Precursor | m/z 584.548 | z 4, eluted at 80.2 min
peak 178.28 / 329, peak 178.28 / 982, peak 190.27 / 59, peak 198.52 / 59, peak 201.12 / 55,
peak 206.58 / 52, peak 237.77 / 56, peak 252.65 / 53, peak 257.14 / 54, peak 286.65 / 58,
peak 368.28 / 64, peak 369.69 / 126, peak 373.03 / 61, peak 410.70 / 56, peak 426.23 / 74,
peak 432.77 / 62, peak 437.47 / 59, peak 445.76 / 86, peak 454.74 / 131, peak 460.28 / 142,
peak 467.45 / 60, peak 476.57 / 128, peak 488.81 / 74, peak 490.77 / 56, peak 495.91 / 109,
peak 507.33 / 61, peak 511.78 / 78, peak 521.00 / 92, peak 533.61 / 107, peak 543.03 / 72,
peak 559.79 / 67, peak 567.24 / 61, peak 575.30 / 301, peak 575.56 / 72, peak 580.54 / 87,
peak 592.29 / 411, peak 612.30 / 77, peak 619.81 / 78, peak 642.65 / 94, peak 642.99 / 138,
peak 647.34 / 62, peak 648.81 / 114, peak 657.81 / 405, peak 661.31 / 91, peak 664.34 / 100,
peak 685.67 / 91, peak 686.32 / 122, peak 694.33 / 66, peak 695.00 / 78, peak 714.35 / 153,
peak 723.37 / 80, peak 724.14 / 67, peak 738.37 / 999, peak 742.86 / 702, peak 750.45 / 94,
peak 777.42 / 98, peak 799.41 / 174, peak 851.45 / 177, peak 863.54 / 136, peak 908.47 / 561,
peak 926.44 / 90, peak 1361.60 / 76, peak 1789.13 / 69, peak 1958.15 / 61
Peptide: SVHKDDLMSLGMLGLYDALEK
Reliability: 90%
Mods: none | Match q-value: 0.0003 | From protein: RNA polymerase sigma-D factor (sigD, P10726) | Species: Bacillus subtilis | Neutral mass: 2334.163 Da
Labelled peaks: 201.12 internal-SL, 369.69 y6^2, 426.23 y7^2, 454.74 y8^2, 460.28 y4, 476.57 b13^3, 575.30 y5, 592.29 b11^2, 648.81 b12-18^2, 657.81 b12^2, 714.35 b13^2, 738.37 y6, 742.86 b14^2, 799.41 b15^2, 851.45 y7, 908.47 y8, 926.44 b8

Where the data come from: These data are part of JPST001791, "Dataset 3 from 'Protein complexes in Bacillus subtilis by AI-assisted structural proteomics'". Origin (species): Bacillus subtilis subsp. subtilis str. 168. Recorded for this sample: strain: 168; material: cells, soluble proteome; treatment: in-cell crosslinking with DSSO; extract: crosslinked peptides enriched by cation exchange and size exclusion chromatography. Digested with trypsin. Spectra were acquired on Orbitrap Fusion Lumos.